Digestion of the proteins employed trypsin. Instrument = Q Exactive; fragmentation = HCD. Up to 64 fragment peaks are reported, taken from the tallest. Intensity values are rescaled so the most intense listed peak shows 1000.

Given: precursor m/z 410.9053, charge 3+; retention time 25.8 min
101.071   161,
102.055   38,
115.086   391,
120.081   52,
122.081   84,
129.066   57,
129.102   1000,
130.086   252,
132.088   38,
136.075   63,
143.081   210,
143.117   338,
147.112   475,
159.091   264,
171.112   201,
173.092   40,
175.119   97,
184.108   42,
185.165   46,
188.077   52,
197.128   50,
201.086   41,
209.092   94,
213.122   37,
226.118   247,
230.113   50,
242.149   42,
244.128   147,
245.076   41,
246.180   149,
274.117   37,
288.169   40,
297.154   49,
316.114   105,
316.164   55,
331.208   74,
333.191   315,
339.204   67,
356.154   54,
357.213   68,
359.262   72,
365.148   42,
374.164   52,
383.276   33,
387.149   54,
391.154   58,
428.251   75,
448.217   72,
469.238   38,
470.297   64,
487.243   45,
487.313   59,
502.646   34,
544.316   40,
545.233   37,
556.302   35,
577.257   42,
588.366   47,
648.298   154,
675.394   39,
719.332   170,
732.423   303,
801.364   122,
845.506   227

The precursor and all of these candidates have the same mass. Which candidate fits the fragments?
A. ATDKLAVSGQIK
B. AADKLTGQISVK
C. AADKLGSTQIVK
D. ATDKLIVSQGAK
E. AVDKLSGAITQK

C, i.e. AADKLGSTQIVK. The number of matched b and y ions is 2 for A, 6 for B, 10 for C, 2 for D and 3 for E.

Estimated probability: 0.99
Marked peaks:
129.102 → y1-18
147.112 → y1
115.086 → a2
732.423 → y7
130.086 → y1-17
845.506 → y8
143.081 → b2
101.071 → imm(Q)
246.180 → y2
428.251 → int(ADKL)
359.262 → y3
357.213 → int(DKL)
470.297 → y4-17
487.313 → y9^2
374.164 → int(GSTQ)
230.113 → a3
588.366 → y5
675.394 → y6
556.302 → b6
Further peaks fit a co-eluting peptide: VAAEDWK/2 at m/z 409.70, with b2 171.112, b3 242.149, y2 333.191, y3 448.217, y4 577.257, y5 648.298, y6 719.332